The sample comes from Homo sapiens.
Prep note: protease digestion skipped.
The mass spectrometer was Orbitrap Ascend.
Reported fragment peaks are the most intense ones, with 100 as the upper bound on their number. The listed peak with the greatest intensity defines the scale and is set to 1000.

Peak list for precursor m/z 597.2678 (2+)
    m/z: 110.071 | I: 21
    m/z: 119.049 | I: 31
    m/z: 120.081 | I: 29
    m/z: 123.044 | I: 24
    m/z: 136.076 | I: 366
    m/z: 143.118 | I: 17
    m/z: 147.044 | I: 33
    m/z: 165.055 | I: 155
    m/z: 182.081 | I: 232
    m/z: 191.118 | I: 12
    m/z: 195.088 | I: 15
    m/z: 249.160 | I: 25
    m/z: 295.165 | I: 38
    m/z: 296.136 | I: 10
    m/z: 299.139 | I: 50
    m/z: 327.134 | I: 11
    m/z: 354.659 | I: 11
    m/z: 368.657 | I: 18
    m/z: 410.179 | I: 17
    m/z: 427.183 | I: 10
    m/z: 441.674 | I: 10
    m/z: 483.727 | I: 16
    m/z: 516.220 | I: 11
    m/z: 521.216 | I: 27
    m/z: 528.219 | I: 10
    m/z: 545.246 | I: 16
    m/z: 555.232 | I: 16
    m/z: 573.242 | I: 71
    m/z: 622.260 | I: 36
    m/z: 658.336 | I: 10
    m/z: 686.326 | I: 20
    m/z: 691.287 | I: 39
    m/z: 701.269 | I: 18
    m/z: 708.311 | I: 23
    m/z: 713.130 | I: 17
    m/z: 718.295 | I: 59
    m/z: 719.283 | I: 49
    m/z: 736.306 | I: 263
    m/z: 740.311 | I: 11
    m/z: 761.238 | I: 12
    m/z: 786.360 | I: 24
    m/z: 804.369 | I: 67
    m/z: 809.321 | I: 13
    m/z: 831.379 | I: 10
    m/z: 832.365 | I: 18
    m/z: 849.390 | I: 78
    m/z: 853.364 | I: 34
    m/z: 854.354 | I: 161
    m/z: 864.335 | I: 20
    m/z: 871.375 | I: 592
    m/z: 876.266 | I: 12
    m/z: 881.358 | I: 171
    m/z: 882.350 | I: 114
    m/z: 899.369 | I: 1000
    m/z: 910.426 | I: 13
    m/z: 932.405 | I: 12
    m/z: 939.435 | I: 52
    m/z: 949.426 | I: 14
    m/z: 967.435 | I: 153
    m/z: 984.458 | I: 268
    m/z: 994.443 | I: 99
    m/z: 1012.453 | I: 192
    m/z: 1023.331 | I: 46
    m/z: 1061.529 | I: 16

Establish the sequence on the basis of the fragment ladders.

Precursor m/z 597.2678, charge 2+, neutral mass 1192.521 Da.

b series read N-terminus first; origin at a proton (1.007):
b2 327.134: +326.127 = perhaps Y + Y
b4 521.216: +194.082 = possibly G + H
b5 622.260: +101.044 = T
b6 736.306: +114.046 = N
b7 899.369: +163.063 = Y
b8 1012.453: +113.084 = L/I
Gap between the last b ion and the whole peptide (MH+, less water): 163.06 = Y

These steps get as far as (326.127 Da)(194.082 Da)TNYLY, leaving the gaps open. L is written for L/I.

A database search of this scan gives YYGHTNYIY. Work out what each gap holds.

- YY: calculated 326.127, observed 326.127
- GH: calculated 194.080, observed 194.082
Total: 1192.519 Da calculated, 1192.521 Da from the precursor.

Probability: 99%
Ions assigned: 899.37 b7 | 871.38 a7 | 136.08 immonium Y | 984.46 a8 | 736.31 b6 | 182.08 y1 | 1012.45 b8 | 881.36 b7-H2O | 882.35 b7-NH3 | 994.44 b8-H2O | 849.39 y7-H2O | 718.30 b6-H2O | 299.14 a2 | 719.28 b6-NH3 | 295.17 y2 | 622.26 b5 | 521.22 b4 | 708.31 a6 | 110.07 immonium H | 368.66 b6(2+) | 410.18 GHTN internal | 195.09 GH internal | 516.22 HTNY internal | 327.13 b2 | 296.14 GHT internal | 441.67 b7-NH3(2+)